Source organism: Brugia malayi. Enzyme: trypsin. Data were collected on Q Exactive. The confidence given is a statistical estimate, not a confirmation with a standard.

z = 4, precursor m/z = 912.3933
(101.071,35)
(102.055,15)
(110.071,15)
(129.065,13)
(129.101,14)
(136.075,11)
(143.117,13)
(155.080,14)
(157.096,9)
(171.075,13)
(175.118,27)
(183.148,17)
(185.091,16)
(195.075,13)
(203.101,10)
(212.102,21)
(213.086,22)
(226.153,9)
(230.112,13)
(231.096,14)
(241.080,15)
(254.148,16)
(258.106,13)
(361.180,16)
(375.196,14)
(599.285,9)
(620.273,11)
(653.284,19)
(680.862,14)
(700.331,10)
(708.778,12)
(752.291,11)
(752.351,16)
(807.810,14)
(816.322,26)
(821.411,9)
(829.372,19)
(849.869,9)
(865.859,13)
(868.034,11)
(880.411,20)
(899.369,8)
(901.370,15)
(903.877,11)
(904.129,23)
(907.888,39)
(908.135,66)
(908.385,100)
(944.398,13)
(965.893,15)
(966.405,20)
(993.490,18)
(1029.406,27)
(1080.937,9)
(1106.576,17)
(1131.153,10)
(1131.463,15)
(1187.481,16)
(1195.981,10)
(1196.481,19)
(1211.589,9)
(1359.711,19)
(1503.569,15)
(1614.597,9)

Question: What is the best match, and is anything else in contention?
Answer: QESTNDKENPLETTEEAVQSNDNEDETSHAER
Reliability: almost certain

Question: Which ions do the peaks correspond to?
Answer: 175.118 (y1), 375.196 (y3), 599.285 (y5), 700.331 (y6), 829.372 (y7), 944.398 (y8), 1187.481 (y10), 708.778 (y12++), 1503.569 (y13), 752.291 (y13++), 816.322 (y14++), 865.859 (y15++), 901.370 (y16++), 965.893 (y17++), 1080.937 (y19++), 1131.463 (y20++), 1195.981 (y21++), 258.106 (b2), 1614.597 (y14-NH3), 807.810 (y14-NH3++), 241.080 (b2-NH3), 1029.406 (b9-NH3), 620.273 (b11-NH3++), 849.869 (b15-H2O++), 101.071 (a1), 230.112 (a2), 907.888 (p-H2O++++), 908.135 (p-NH3++++), 185.091 (int TT-H2O), 203.101 (int TT), 212.102 (int NP), 213.086 (int ET-H2O), 231.096 (int ET), 102.055 (imm E), 110.071 (imm H), 908.385 (p-NH3++++ iso1), 1196.481 (y21++ iso1)

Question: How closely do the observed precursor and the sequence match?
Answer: Theoretical m/z 912.3928; mass error +0.5 ppm.

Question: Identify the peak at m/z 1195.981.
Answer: m/z 1195.981 is due to y21++, that is, the last 21 residues (ETTEEAVQSNDNEDETSHAER), charge 2+.

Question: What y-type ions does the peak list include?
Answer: y1, y3, y5, y6, y7, y8, y10, y12, y13, y14, y15, y16, y17, y19, y20 and y21.